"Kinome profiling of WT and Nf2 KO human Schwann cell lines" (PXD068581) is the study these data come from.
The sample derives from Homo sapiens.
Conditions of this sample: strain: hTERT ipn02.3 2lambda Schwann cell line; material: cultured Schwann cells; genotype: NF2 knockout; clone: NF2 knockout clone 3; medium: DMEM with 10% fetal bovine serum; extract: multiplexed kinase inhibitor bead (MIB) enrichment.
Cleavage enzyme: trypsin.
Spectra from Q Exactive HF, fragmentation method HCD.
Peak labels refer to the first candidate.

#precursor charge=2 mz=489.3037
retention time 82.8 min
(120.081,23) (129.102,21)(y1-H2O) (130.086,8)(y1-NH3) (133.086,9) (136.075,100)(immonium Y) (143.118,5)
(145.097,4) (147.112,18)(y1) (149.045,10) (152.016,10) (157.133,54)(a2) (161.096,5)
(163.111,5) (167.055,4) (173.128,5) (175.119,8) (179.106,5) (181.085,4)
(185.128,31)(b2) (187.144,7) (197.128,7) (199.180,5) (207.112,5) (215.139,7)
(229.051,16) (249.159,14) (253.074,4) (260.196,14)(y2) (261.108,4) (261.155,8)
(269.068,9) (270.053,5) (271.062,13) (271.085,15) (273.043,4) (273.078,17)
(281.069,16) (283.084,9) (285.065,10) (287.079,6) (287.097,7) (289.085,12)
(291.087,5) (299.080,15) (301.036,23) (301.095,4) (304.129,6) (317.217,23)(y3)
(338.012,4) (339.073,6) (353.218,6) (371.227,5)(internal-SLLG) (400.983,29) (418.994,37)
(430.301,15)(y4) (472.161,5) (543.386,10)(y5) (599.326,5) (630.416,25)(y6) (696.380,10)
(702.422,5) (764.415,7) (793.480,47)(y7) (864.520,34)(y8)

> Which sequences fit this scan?
IAYSLLGLK
Match probability: 99%

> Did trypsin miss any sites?
No.